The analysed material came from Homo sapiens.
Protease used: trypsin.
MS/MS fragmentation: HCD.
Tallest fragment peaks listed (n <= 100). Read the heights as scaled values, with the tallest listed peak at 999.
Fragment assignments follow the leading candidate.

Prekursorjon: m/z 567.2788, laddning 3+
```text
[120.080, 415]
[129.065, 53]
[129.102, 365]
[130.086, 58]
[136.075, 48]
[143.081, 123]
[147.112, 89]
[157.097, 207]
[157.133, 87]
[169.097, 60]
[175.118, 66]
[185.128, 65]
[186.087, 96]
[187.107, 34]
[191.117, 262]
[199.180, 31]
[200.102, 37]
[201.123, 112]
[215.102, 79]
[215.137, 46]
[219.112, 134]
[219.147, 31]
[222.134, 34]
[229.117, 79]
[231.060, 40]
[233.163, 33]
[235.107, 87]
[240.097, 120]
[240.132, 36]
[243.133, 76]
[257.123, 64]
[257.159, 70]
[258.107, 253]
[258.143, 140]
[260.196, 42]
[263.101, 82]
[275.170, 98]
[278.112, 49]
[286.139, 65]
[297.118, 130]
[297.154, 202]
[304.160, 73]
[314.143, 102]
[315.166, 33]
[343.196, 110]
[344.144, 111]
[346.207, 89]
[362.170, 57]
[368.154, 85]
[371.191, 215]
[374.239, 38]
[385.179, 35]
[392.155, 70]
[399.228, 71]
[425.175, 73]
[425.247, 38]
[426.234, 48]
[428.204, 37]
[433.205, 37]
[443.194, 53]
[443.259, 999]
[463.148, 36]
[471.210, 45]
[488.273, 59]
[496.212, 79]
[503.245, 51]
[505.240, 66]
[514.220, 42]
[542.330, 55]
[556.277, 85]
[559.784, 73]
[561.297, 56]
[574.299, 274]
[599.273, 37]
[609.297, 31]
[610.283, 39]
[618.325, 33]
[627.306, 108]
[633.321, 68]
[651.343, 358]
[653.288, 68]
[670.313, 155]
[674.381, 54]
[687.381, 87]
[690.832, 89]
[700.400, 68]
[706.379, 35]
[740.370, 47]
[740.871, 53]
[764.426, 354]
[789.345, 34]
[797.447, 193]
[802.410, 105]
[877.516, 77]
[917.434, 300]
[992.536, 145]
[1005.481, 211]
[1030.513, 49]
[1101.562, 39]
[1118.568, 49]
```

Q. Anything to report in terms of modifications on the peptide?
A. Yes, as follows: carbamylation on the N-terminus.

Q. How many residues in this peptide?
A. It contains 15 residues.

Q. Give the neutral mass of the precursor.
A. Computed: 1698.815 Da. Method: (m/z − 1.00728) × 3.

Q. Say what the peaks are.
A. y1 = 147.112, y2 = 275.170, y3 = 346.207, y4 = 443.259, y4^2 = 222.134, y5 = 574.299, y6 = 687.381, y7 = 802.410, y8 = 917.434, y9 = 1030.513, y10 = 1101.562, b1 = 157.097, b2 = 286.139, b5 = 599.273, b6 = 670.313, y1-17 = 130.086, y2-18 = 257.159, y4-18 = 425.247, y4-17 = 426.234, b6-17 = 653.288, a1 = 129.102, a2 = 258.143, internal-GQA = 257.123, internal-PAQ = 297.154, internal-QGQ = 314.143, internal-IDD = 344.144, internal-QGQA = 385.179

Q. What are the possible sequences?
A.
1) (carb)-LEQGQAIDDLMPAQK [confident, 99%]